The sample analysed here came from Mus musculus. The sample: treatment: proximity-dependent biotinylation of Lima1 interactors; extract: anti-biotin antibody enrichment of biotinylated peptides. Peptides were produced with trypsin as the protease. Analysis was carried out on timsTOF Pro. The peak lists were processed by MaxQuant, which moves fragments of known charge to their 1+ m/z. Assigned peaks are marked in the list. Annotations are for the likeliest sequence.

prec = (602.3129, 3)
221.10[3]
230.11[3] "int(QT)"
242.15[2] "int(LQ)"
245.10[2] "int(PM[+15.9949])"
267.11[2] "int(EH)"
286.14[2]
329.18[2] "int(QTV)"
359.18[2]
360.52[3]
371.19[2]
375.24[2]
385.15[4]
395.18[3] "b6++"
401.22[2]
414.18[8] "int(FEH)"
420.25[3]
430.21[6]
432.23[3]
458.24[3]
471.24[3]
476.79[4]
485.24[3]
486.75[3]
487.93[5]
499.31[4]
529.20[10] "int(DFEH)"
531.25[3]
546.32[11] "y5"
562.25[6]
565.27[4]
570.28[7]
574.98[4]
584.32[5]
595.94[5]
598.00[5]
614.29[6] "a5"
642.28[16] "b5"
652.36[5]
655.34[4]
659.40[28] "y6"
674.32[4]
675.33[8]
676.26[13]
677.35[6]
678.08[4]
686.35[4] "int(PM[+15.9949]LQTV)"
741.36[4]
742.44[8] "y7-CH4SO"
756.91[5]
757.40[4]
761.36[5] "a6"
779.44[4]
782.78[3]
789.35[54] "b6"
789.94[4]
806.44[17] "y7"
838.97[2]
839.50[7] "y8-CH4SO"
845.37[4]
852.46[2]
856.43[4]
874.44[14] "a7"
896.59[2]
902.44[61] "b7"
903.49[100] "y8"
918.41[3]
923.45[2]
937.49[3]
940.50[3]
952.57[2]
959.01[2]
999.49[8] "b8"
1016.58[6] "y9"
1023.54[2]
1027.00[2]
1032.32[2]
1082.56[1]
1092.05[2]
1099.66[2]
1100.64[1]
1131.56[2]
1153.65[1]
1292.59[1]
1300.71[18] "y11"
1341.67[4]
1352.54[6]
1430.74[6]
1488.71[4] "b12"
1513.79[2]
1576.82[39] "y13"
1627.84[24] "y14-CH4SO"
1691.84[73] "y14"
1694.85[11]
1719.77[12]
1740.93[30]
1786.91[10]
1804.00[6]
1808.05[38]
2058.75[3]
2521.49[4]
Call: LDFEHFLPM[+15.9949]LQTVAK
Chance of being right: 0.99
Could also be: none close
PTMs: oxidation on M9; Precursor mass error: -3.4 ppm; Explained intensity: 61%; Backbone bonds with an ion: 10 of 14; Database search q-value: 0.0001; Cleavage: one end was not made by the enzyme; Order not shown by the fragments: F3-E4, Q11-T12, V13-K15